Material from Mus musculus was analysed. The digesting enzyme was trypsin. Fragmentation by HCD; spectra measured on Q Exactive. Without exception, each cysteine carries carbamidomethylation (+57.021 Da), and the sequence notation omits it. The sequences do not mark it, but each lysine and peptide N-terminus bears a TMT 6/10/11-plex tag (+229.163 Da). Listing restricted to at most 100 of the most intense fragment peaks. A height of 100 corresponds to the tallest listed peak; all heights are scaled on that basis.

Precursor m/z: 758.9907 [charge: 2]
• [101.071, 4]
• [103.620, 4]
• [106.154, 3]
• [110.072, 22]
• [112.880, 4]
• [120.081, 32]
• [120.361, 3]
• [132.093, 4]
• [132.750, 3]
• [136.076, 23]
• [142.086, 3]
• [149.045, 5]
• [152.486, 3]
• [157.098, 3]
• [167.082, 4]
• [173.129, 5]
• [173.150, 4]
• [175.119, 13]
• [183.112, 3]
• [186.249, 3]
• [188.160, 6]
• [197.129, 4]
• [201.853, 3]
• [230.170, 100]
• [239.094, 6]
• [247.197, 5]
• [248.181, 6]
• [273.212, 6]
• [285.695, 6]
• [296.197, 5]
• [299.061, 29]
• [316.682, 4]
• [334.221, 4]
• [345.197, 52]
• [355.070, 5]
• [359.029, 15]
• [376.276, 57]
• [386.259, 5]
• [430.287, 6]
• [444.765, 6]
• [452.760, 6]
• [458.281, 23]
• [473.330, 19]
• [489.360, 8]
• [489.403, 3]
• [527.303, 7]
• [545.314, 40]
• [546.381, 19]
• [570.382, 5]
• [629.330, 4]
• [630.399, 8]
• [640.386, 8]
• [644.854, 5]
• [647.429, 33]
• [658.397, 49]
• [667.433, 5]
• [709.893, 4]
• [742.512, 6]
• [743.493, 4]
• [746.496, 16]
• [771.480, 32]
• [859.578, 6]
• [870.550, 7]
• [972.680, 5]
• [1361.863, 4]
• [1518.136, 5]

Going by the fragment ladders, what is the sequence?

A neutral mass of 1515.967 Da follows from the precursor at m/z 758.9907 with charge 2+.

Stepping through the y ions from the C-terminus, beginning from water plus a proton (19.018):
y1 376.276: +357.258 = K(+229.16)
y2 489.360: +113.084 = L/I
y3 546.381: +57.021 = G
y4 647.429: +101.048 = T
y5 746.496: +99.067 = V
y6 859.578: +113.082 = L/I
From the last y ion to the intact peptide (MH+): 657.40 = an open gap

b ladder as read from the N-terminus, with a proton (1.007) as the base:
b1 345.197: +344.190 = D with the terminal +229.16
b2 458.281: +113.084 = L/I
b3 545.314: +87.033 = S
b4 658.397: +113.083 = L/I
b5 771.480: +113.083 = L/I
b6 870.550: +99.070 = V

The matched peptide reads DLSLIVTGLK and has a calculated mass of 1515.964 Da. The ladders do not distinguish L from I.

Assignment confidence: 0.99
Ions assigned:
y1 +K 376.276
y2 +L 489.360
y3 +G 546.381
y4 +T 647.429
y5 +V 746.496
y6 +I 859.578
b1 +D 345.197
b2 +L 458.281
b3 +S 545.314
b4 +L 658.397
b5 +I 771.480
b6 +V 870.550
y4-NH3 630.399
b3-H2O 527.303
b4-H2O 640.386
tag ion 230.170